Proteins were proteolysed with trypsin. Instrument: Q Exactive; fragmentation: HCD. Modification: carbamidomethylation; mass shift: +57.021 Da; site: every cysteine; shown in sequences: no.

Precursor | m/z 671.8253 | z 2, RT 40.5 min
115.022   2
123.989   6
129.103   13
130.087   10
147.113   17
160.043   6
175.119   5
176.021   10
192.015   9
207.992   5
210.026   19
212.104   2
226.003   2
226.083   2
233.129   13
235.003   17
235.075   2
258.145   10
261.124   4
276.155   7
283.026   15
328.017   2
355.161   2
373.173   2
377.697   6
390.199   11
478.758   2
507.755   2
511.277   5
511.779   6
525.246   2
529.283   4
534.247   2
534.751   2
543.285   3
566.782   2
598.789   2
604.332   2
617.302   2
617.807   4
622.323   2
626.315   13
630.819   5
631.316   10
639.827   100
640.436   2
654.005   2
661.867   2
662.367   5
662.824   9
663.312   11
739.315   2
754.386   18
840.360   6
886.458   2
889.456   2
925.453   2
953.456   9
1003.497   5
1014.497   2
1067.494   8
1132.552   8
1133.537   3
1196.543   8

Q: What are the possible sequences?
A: M(+15.99)SNSRFTLNEK
Probability: 99%

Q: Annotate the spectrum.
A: 147.113: y1, 276.155: y2, 390.199: y3, 604.332: y5, 235.075: b2, 739.315: b6, 840.360: b7, 953.456: b8, 1067.494: b9, 534.247: b9(2+), 1196.543: b10, 129.103: y1-18, 130.087: y1-17, 258.145: y2-18, 373.173: y3-17, 889.456: b8-64, 1003.497: b9-64, 525.246: b9-18(2+), 925.453: a8, 639.827: parent-64(2+), 662.824: parent-18(2+), 663.312: parent-17(2+), 534.751: b9(2+) 13C